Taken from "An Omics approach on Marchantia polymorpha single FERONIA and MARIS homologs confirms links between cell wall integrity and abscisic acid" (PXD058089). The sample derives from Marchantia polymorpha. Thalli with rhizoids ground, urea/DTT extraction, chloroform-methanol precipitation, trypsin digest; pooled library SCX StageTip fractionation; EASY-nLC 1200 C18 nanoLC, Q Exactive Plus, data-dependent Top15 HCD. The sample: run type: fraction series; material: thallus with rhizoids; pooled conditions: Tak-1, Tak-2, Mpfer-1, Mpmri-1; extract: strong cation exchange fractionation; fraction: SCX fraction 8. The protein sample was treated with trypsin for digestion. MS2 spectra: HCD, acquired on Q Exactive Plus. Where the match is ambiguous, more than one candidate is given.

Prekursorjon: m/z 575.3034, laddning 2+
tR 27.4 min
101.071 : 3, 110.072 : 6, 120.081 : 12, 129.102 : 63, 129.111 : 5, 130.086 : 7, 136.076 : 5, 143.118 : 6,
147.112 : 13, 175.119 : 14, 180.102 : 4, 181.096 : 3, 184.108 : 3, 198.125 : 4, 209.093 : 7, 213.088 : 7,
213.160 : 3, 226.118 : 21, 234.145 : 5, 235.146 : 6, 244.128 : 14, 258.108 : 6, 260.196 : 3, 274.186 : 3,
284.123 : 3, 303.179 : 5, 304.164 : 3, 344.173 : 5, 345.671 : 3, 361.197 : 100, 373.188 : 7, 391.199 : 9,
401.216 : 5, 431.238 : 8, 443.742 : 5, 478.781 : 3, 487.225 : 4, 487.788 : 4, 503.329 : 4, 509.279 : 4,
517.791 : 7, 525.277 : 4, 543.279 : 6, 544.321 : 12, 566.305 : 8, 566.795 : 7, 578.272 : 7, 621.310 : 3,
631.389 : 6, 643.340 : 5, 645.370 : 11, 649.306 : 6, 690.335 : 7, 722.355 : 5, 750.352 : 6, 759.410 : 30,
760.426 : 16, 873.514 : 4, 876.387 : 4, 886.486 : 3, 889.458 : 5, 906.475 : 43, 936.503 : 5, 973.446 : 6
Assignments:
- 175.119: y1 +R
- 303.179: y2 +Q
- 431.238: y3 +Q
- 544.321: y4 +L
- 645.370: y5 +T
- 759.410: y6 +N
- 906.475: y7 +F
- 517.791: y8 2+ +K
- 244.128: b2 +DK
- 391.199: b3 +F
- 889.458: y7-NH3
- 509.279: y8-NH3 2+
- 226.118: b2-H2O
- 373.188: b3-H2O
- 487.225: b4-H2O
- 566.305: precursor-H2O 2+
- 566.795: precursor-NH3 2+
- 101.071: imm Q
- 120.081: imm F
Shortlist:
#1 DKFNTLQQR (confidence 0.99)
Molecular formula: C49H80N16O16; Precursor error: -1.4 ppm; Matched intensity: 37%; Cleavages seen: 8 of 8; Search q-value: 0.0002